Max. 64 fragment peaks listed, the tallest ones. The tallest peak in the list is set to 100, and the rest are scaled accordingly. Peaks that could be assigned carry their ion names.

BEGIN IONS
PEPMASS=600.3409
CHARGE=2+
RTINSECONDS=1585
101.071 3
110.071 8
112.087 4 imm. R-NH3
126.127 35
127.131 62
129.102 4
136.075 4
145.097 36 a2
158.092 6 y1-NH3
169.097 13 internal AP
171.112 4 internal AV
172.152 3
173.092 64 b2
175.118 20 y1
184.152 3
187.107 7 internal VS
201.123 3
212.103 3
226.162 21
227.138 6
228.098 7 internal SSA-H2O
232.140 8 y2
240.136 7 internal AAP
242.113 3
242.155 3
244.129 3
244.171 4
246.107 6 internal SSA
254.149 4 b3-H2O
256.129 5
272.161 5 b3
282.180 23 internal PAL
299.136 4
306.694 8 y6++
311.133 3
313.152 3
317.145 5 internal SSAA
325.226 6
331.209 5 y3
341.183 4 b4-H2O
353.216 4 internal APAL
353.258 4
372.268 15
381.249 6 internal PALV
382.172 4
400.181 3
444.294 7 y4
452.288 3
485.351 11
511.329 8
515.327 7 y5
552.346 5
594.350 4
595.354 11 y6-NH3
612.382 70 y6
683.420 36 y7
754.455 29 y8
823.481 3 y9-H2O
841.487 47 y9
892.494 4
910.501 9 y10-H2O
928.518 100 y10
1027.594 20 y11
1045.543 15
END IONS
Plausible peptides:
  TAVSSAAPALVGR 99%
Modified residues: none
Chemical formula: C51H90N16O17
Theoretical neutral mass: 1198.6670 Da
Intensity explained: 69%
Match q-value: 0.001
Protein: Tryptophan synthase alpha chain (trpA, A0AA45R2T7)
Location: 185-197
Taxon: Actinosynnema pretiosum
Measured neutral mass: 1198.667 Da

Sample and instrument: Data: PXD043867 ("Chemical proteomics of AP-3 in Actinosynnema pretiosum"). The sample originates from Actinosynnema pretiosum. The sample: strain: ATCC 31280; material: mycelium cell lysate; genotype: wild type; extract: photoaffinity probe pull-down, streptavidin enrichment; tmt mix: dead-YNE control probe (126) and QG-YNE AP-3 probe (127). Enzyme used for proteolysis: trypsin. The instrument in this experiment was Orbitrap Fusion Lumos; ions were fragmented by HCD.